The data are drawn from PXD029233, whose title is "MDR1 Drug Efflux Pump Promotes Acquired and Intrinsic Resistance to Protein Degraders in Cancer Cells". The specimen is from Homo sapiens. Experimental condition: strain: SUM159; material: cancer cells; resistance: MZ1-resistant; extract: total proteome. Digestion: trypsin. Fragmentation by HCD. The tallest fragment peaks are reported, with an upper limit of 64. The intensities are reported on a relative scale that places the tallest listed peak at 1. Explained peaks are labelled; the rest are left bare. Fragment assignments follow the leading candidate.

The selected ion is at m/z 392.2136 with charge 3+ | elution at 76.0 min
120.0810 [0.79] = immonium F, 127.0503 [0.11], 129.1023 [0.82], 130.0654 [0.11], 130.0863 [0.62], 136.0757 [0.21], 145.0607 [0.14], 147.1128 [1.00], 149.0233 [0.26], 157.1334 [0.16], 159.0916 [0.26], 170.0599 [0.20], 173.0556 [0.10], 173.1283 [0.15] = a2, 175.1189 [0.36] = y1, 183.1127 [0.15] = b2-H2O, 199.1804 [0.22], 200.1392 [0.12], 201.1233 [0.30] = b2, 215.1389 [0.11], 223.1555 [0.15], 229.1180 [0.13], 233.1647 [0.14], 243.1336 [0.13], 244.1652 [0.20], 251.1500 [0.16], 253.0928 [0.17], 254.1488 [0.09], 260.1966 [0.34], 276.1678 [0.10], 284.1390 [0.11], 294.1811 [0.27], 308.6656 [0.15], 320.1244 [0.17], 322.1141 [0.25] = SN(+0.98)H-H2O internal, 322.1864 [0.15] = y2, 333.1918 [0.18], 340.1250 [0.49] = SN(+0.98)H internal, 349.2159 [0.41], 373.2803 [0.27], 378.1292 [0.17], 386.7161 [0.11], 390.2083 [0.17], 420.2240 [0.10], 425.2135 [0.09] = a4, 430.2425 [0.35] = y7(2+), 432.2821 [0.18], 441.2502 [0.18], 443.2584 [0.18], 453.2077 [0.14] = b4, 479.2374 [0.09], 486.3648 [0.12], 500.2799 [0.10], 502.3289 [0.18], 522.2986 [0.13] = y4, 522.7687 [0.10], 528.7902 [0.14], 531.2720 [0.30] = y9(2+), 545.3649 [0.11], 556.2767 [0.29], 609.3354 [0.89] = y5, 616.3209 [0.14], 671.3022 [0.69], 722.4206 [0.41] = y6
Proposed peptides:
* LSN(+0.98)HISSLFR, 0.98
Modifications: deamidation on N3 | Formula: C52H83N15O16 | Intensity explained: 32% | Bond coverage: 8 of 9 | Neutral mass: 1173.619 Da | Residues the ladder does not order: S7-L8